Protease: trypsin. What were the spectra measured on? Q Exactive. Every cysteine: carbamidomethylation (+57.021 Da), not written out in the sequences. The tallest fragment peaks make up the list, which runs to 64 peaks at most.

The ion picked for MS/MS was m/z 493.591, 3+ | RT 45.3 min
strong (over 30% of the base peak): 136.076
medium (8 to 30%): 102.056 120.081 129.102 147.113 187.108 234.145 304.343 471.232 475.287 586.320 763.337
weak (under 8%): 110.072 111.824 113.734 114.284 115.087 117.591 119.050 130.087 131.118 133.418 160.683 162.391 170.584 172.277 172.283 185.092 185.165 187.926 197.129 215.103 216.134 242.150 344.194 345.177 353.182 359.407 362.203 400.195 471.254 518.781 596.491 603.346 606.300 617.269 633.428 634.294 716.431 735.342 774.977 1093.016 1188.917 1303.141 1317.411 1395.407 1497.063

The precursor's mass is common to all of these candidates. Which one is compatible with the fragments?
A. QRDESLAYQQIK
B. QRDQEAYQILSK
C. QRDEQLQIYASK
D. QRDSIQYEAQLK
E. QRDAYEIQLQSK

E, that is, QRDAYEIQLQSK. The counts of b and y ions that match are 2 for A, 3 for B, 3 for C, 2 for D and 10 for E.

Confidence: 0.99
Ions assigned: 147.11 (y1 +K); 234.15 (y2 +S); 362.20 (y3 +Q); 475.29 (y4 +L); 603.35 (y5 +Q); 716.43 (y6 +I); 400.20 (b3 +QRD); 471.23 (b4 +A); 634.29 (b5 +Y); 763.34 (b6 +E); 129.10 (y1-H2O); 130.09 (y1-NH3); 216.13 (y2-H2O); 344.19 (y3-H2O); 345.18 (y3-NH3); 586.32 (y5-NH3); 617.27 (b5-NH3); 606.30 (a5); 735.34 (a6); 242.15 (internal IQ); 102.06 (imm(E)); 136.08 (imm(Y))